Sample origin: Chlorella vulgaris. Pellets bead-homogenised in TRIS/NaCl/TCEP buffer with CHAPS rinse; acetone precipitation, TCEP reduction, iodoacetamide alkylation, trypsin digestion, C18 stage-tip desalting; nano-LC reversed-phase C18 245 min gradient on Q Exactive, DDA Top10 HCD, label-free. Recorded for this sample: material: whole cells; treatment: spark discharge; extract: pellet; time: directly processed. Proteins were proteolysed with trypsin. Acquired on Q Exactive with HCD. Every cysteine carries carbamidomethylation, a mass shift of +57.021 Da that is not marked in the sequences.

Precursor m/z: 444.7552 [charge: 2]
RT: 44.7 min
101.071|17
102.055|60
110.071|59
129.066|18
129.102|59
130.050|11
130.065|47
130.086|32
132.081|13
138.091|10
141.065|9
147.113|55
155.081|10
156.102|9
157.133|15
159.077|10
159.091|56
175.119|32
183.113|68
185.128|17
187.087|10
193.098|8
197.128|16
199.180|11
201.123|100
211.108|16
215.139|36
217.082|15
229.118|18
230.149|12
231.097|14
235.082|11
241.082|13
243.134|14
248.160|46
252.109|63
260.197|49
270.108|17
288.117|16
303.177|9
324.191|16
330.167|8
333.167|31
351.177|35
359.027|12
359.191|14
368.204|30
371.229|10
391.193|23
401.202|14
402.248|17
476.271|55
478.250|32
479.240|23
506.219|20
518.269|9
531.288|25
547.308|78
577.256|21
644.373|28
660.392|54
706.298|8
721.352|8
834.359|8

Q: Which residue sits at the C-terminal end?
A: Lysine, written K.

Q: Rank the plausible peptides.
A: EVLASELK [99%]

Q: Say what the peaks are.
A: 147.113 = y1 | 260.197 = y2 | 476.271 = y4 | 547.308 = y5 | 660.392 = y6 | 229.118 = b2 | 129.102 = y1-H2O | 130.086 = y1-NH3 | 371.229 = y3-H2O | 211.108 = b2-H2O | 324.191 = b3-H2O | 102.055 = a1 | 201.123 = a2 | 270.108 = int ASE-H2O | 288.117 = int ASE | 330.167 = int SEL | 401.202 = int LASE

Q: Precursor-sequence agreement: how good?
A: Theoretical m/z = 444.7555, thus error = -0.6 ppm.

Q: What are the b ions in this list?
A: b2.